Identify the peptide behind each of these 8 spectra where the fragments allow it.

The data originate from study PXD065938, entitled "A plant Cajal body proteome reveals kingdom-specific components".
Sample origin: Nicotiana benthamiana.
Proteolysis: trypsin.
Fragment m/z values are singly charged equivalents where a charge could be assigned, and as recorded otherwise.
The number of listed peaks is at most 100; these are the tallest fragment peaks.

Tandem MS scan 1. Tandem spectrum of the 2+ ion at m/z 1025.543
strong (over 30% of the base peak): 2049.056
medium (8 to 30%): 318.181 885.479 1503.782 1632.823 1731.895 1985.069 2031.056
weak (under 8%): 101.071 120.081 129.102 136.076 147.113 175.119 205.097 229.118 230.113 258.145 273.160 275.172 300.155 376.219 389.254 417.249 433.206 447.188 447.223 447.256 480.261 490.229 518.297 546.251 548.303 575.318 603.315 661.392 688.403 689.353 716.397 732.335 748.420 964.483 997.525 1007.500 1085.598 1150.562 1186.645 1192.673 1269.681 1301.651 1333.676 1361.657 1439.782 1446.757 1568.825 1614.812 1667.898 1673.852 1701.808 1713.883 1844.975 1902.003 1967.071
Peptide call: FGIVEGLM(+15.99)TTVHSLTATQK isolated at M+1
Conf.: 0.98
Mods: oxidation on M8
Molecular formula: C90H149N23O29S
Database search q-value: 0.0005
Peak identities:
2049.056,p
1503.782,y14
1632.823,y15
1731.895,y16
318.181,b3
885.479,y8
1333.676,y12
1186.645,y11
1439.782,y14-CH4SO
1269.681,y12-CH4SO
748.420,y7
1568.825,y15-CH4SO
376.219,y3
1085.598,y10
1614.812,y15-H2O
447.188,int. EGLM(+15.99)
548.303,y5
964.483,b9
1667.898,y16-CH4SO
389.254,a4
447.256,y4
120.081,Imm-F
147.113,y1
1446.757,y13
129.102,y1-H2O
258.145,y2-NH3
417.249,b4
1301.651,b12
205.097,b2
716.397,b7
275.172,y2
575.318,a6
1902.003,y18
1673.852,b16
1844.975,y17
688.403,a7
300.155,int. EGL
1713.883,y16-H2O
101.071,Imm-Q
661.392,y6
603.315,b6

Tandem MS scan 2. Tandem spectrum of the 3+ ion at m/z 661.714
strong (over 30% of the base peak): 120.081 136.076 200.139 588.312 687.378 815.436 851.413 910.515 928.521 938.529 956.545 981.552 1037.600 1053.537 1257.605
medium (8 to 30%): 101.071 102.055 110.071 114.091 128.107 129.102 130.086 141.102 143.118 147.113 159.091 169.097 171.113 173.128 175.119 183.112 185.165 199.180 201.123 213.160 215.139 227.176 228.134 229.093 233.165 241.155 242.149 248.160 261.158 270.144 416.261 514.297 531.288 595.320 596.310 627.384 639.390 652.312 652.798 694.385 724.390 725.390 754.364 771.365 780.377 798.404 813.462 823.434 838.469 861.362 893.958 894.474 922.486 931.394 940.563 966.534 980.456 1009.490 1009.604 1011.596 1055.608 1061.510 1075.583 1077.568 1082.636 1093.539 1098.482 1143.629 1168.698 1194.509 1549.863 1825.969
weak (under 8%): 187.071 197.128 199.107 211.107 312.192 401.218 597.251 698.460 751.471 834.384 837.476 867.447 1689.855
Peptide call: EVK(+14.02)IVNTGTVLQVGDGIAR
Conf.: 0.35
Peak identities:
588.312,y6
938.529,b9-H2O
687.378,y7
815.436,y8
928.521,y9
910.515,y9-H2O
1037.600,b10-H2O
956.545,b9
175.119,y1
1055.608,b10
416.261,y4
1549.863,b15-H2O
101.071,Imm-Q
838.469,b8-NH3
102.055,a1
242.149,int. GIA
201.123,a2
798.404,y8-NH3
514.297,y10(2+)
531.288,y5
1168.698,b11
211.107,b2-H2O
837.476,b8-H2O

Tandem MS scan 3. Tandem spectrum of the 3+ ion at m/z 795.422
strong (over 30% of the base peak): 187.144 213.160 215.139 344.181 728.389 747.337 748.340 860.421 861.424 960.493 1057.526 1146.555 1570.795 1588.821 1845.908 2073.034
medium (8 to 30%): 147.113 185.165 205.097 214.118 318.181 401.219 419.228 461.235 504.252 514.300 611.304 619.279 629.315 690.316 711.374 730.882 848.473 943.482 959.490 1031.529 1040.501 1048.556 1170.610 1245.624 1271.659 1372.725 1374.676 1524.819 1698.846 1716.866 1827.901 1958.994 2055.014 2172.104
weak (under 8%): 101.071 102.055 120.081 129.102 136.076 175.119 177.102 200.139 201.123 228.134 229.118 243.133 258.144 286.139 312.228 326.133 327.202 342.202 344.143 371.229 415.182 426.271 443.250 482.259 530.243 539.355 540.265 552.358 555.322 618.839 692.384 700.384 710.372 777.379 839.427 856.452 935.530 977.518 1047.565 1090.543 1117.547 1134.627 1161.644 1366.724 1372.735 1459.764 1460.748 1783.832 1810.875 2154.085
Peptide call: VLVNIEQQSPDIAQ(+0.98)GVHGHLTK
Conf.: 0.98
Mods: deamidation on Q14
Molecular formula: C104H170N30O34
Peak identities:
213.160,b2
1845.908,y17
960.493,y9-NH3
2073.034,y19
1570.795,y15-H2O
1031.529,y10-NH3
185.165,a2
1698.846,y16-H2O
1827.901,y17-H2O
2172.104,y20
1958.994,y18
1716.866,y16
2055.014,y19-H2O
730.882,y14(2+)
848.473,y8
1048.556,y10
147.113,y1
1460.748,y14
692.384,y6
327.202,int. LVN
555.322,y5
129.102,y1-H2O
426.271,b4
312.228,b3
2154.085,y20-H2O
286.139,int. Q(+0.98)GV
1161.644,y11
101.071,Imm-Q
102.055,Imm-E
977.518,y9
539.355,b5

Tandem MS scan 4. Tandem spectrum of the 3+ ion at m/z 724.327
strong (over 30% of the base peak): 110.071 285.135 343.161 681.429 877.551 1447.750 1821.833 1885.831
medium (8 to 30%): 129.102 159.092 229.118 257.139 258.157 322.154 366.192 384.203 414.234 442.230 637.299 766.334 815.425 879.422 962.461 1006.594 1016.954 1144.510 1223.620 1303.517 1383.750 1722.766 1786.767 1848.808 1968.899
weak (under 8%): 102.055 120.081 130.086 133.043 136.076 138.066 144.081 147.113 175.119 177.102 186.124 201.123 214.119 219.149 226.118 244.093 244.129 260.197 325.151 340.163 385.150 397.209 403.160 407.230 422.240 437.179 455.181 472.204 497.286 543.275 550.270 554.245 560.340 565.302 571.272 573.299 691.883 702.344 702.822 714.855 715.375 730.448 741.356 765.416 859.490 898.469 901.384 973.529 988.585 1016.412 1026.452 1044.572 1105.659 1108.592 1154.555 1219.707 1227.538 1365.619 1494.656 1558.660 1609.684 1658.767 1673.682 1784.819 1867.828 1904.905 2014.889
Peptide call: HFILDEC(+57.02)DKMLESLDM(+15.99)R isolated at M+3
Conf.: 0.75
Peak identities:
110.071,Imm-H
285.135,b2
879.422,y7
322.154,y2
257.139,a2
258.157,y2-CH4SO
766.334,y6
637.299,y5
815.425,y7-CH4SO
175.119,y1
120.081,Imm-F
573.299,y5-CH4SO
702.344,y6-CH4SO
102.055,Imm-E
550.270,y4
133.043,Imm-C(cam)
437.179,y3

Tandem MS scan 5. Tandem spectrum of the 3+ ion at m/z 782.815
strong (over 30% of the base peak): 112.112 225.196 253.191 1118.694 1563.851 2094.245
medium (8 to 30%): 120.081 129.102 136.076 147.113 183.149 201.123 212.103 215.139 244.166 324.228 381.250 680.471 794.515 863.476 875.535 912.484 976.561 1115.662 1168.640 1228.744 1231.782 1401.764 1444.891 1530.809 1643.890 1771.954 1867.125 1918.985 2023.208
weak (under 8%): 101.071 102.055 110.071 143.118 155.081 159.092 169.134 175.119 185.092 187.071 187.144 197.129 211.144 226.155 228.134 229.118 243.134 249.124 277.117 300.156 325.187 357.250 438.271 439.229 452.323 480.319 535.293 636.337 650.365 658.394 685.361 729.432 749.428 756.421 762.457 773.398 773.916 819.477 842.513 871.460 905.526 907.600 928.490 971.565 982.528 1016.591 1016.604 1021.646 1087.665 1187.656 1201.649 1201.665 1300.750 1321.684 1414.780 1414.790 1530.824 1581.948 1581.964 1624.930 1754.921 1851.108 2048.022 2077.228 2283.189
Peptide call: (+26.02)-LLAGVTIAHGGVLPNINPILLPK
Conf.: 0.85
Mods: an acetaldehyde adduct on the N-terminus
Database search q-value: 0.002
Peak identities:
225.196,a2
2094.245,y21
1118.694,y10
253.191,b2
112.112,a1
244.166,y2
1115.662,b12
1228.744,b13
2023.208,y20
324.228,b3
680.471,y6
1867.125,y18
381.250,b4
794.515,y7
212.103,int. PN
147.113,y1
1444.891,y14
129.102,y1-H2O
1231.782,y11
183.149,int. LP-CO
215.139,int. TI
201.123,int. VT
439.229,int. PNIN
187.144,int. TI-CO
325.187,int. LPN
211.144,int. LP
357.250,y3
1016.591,b11
1581.948,y15
2077.228,y21-NH3
110.071,Imm-H
228.134,int. NI
1087.665,a12
1021.646,y9
907.600,y8
197.129,int. TI-H2O
438.271,int. LPNI
480.319,b5
226.155,y2-H2O
452.323,y4-H2O

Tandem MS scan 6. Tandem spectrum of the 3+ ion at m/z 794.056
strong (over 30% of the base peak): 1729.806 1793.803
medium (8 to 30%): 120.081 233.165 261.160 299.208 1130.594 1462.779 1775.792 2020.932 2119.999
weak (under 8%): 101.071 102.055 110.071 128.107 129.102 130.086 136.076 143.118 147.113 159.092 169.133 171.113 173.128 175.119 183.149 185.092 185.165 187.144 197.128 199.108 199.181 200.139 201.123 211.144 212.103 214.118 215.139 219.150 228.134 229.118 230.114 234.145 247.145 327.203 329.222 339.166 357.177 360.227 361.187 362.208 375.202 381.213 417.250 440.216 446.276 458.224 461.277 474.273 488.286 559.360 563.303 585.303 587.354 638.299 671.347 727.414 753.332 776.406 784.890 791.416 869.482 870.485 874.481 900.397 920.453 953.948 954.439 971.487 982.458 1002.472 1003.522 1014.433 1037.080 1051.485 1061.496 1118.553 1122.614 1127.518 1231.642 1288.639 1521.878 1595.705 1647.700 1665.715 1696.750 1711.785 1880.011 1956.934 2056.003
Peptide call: IFVGGIPTSM(+15.99)NEDEFK(+14.02)GFFSK
Conf.: 0.90
Mods: oxidation on M10 and methylation on K16
Molecular formula: C110H162N24O33S
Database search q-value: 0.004
Peak identities:
1793.803,y15
1729.806,y15-CH4SO
261.160,b2
233.165,a2
120.081,Imm-F
2020.932,y18
2119.999,y19
1775.792,y15-H2O
129.102,y1-H2O
474.273,b5
147.113,y1
1595.705,y13
143.118,int. GI-CO
2056.003,y19-CH4SO
446.276,a5
214.118,int. VGG
228.134,int. GGI
1696.750,y14
1003.522,y8
183.149,int. IP-CO
219.150,int. FV-CO
1956.934,y18-CH4SO
1118.553,y9
559.360,a6
327.203,int. VGGI
381.213,y3
874.481,y7
200.139,int. K(+14.02)G
982.458,y17(2+)
171.113,int. GI
727.414,y6
102.055,Imm-E
247.145,int. FV
234.145,y2
130.086,y1-NH3
199.108,int. PT
585.303,y5
361.187,int. FVGG
360.227,b3
587.354,b6
417.250,b4
953.948,y16(2+)
211.144,int. IP

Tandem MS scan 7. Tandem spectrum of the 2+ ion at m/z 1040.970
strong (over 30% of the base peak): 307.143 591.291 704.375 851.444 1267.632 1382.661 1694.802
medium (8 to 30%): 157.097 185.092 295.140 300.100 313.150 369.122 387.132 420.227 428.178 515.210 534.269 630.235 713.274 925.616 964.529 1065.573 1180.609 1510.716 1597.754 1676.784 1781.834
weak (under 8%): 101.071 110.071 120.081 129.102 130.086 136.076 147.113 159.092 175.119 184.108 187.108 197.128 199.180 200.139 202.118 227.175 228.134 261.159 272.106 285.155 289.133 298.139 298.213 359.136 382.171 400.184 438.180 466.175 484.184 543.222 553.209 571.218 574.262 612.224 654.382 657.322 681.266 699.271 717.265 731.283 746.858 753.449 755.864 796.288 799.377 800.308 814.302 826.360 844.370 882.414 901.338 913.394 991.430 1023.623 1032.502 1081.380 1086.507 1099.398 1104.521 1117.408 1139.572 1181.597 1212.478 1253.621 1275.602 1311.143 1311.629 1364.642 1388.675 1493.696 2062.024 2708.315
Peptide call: C(+39.99)GVSPSQDSDTLFLGNIC(+57.02)K
Conf.: 0.70
Peak identities:
1694.802,y15
591.291,y5
851.444,y7
704.375,y6
1382.661,y12
307.143,y2
1267.632,y11
1676.784,y15-H2O
428.178,int. PSQD
1781.834,y16
1065.573,y9
964.529,y8
387.132,b4
313.150,int. PSQ
630.235,int. PSQDSD
1597.754,y14
295.140,int. PSQ-H2O
185.092,int. SP
420.227,y3
1510.716,y13
515.210,int. PSQDS
1180.609,y10
534.269,y4
300.100,b3
157.097,int. GV
369.122,b4-H2O
147.113,y1
272.106,a3
1212.478,b12-H2O
1493.696,y13-NH3
1364.642,y12-H2O
1117.408,b11
571.218,b6
101.071,Imm-Q
882.414,y16-H2O(2+)
129.102,y1-H2O
120.081,Imm-F
1099.398,b11-H2O
228.134,int. NI
130.086,y1-NH3
553.209,b6-H2O
466.175,b5-H2O
359.136,a4
200.139,int. NI-CO
814.302,b8
285.155,int. LGN
681.266,b7-H2O
755.864,y13(2+)
746.858,y13-H2O(2+)
261.159,int. LF
187.108,int. VS
901.338,b9
796.288,b8-H2O
699.271,b7
543.222,a6
289.133,y2-H2O
400.184,int. SPSQ
484.184,b5
574.262,y5-NH3
799.377,y14(2+)

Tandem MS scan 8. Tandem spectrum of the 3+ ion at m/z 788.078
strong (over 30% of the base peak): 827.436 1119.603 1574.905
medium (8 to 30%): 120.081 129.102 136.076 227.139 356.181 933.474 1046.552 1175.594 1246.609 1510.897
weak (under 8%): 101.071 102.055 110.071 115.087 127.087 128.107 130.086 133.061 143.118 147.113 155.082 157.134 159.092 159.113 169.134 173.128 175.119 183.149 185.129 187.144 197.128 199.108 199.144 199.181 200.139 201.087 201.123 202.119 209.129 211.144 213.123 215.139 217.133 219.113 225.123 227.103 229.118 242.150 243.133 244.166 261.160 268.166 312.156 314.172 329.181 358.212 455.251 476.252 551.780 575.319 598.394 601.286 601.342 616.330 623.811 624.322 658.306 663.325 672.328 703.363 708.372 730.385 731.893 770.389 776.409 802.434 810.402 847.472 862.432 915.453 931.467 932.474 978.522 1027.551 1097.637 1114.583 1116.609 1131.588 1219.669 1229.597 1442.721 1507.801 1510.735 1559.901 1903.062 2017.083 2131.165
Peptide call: FSLQVSEAALEASSIPEGAAGGIR isolated at M+2
Conf.: 0.98
Mods: none
Molecular formula: C102H166N28O36
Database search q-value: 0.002
Peak identities:
827.436,y9
120.081,Imm-F
933.474,b9
1046.552,b10
1175.594,b11
175.119,y1
329.181,int. SLQ
102.055,Imm-E
101.071,Imm-Q
730.385,y8
915.453,b9-H2O
1114.583,y12
601.342,y7
1027.551,y11
575.319,b5
862.432,b8
810.402,y9-NH3
314.172,int. ALE
776.409,y17-H2O(2+)
476.252,b4
1229.597,b12-NH3